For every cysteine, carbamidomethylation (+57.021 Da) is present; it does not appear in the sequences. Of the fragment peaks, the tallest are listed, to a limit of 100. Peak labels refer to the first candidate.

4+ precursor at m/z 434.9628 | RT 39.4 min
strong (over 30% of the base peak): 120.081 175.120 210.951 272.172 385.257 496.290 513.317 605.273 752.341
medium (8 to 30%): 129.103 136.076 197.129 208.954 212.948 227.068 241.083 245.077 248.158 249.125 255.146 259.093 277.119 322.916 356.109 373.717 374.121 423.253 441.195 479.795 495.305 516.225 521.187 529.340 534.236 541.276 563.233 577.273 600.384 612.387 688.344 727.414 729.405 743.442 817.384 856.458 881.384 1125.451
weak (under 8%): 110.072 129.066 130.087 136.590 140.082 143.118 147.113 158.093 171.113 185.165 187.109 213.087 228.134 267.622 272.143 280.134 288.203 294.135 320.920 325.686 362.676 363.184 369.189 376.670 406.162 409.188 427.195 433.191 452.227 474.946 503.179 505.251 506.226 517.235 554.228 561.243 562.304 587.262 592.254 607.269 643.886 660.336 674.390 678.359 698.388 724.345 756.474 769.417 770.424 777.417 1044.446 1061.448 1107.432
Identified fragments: 120.081 = F immonium, 136.590 = y_2 2+, 158.093 = y_1-NH3, 175.120 = y_1, 227.068 = int(ED-H2O), 228.134 = int(VQ), 241.083 = int(EE-H2O), 245.077 = int(ED), 249.125 = int(FE-CO), 255.146 = y_2-NH3, 259.093 = int(EE), 267.622 = b_4 2+, 272.172 = y_2, 277.119 = int(FE), 294.135 = b_5-H2O 2+, 356.109 = int(EED-H2O), 369.189 = b_3-CH4SO, 374.121 = int(EED), 376.670 = b_6 2+, 385.257 = y_3, 406.162 = int(FEE), 433.191 = b_3, 441.195 = b_7 2+, 495.305 = y_4-H2O, 496.290 = y_4-NH3, 513.317 = y_4, 516.225 = b_4-H2O, 521.187 = int(FEED), 534.236 = b_4, 541.276 = b_5-CH4SO, 554.228 = b_9-H2O 2+, 563.233 = b_9 2+, 587.262 = b_5-H2O, 605.273 = b_5, 612.387 = y_5, 688.344 = b_6-CH4SO, 724.345 = a_6, 727.414 = y_6, 752.341 = b_6, 817.384 = b_7-CH4SO, 856.458 = y_7, 881.384 = b_7, 1107.432 = b_9-H2O, 1125.451 = b_9
Ranking:
#1 M[Oxidation]RETAFEEDVQLPR (confidence 0.99)
Modifications: oxidation on M1; Share of listed intensity explained: 72%; Bond coverage: 11 of 13; Protein match: G-protein coupled receptor family C group 5 member B (GPRC5B, Q9NZH0); Position in protein: 315-328; Protein's organism: Homo sapiens; Measured neutral mass: 1735.822 Da

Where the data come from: The material is from Homo sapiens. Protein cleavage by trypsin. Spectra were acquired by HCD fragmentation.